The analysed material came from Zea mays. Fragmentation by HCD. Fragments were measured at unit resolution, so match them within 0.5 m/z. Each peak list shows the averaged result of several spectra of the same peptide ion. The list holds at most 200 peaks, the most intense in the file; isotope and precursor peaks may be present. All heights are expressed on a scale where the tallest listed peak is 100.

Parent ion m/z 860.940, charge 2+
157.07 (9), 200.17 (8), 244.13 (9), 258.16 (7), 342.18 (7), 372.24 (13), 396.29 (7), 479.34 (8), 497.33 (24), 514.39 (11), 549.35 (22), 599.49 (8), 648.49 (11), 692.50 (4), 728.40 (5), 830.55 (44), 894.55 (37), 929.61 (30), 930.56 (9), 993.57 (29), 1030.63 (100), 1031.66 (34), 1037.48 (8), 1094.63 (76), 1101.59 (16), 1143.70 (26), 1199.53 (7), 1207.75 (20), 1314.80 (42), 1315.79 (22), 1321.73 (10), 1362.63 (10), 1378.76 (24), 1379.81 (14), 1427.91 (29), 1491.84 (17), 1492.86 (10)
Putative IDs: {"TQLGNITVDMVLGGM(ox)R": "95%"}
Elemental formula: C71H125N21O24S2 | Calculated mass: 1719.8648 Da | Explained intensity: 49% | Backbone bonds with an ion: 9 of 15 | Stretches of unproven order: T1-Q2, D9-M10, L12-R16
Labelled peaks:
| m/z | ion |
|---|---|
| 1094.63 | y_10 |
| 1314.80 | a_13 |
| 894.55 | y_8 |
| 993.57 | y_9 |
| 1378.76 | y_13 |
| 497.33 | b_5-NH3 |
| 549.35 | y_5 |
| 1207.75 | y_11 |
| 1491.84 | y_14 |
| 1379.81 | y_13 13C |
| 372.24 | a_4 |
| 514.39 | b_5 |
| 648.49 | y_6 |
| 1492.86 | y_14 13C |
| 1321.73 | y_12 |
| 599.49 | a_6 |
| 728.40 | b_7 |